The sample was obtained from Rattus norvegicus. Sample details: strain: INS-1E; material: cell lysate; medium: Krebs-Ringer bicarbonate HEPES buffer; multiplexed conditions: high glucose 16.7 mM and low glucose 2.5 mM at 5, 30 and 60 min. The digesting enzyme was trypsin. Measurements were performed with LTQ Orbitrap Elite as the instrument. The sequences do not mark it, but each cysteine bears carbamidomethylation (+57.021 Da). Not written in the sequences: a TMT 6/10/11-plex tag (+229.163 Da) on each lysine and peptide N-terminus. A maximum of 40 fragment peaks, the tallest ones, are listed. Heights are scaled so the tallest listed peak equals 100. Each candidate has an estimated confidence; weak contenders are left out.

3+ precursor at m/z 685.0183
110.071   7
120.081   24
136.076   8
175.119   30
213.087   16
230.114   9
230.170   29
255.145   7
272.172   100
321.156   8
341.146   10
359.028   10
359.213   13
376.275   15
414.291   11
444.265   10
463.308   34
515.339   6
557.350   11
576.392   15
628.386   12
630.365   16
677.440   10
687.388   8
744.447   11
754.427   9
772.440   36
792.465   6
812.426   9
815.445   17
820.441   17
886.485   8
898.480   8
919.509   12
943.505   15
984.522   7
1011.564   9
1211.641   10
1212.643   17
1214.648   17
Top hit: VDLAGSPDQEASGLPDPR
Conf.: very likely
Molecular formula: C84[13C]4H142N23[15N]O32 | Calculated mass: 2052.0327 Da | Explained intensity: 45% | Cleavages seen: 8 of 17 | Species: Rattus norvegicus | Observed mass: 2052.033 Da | Stretches of unproven order: V1-D2, G5-S6, P7-D8, Q9-E10, A11-D16
Peak annotations: 175.119 y1 | 272.172 y2 | 812.426 y8 | 444.265 b2 | 557.350 b3 | 628.386 b4 | 772.440 b6 | 984.522 b8 | 255.145 y2-NH3 | 754.427 b6-H2O | 744.447 a6 | 341.146 int(PDQ) | 230.170 cleaved tag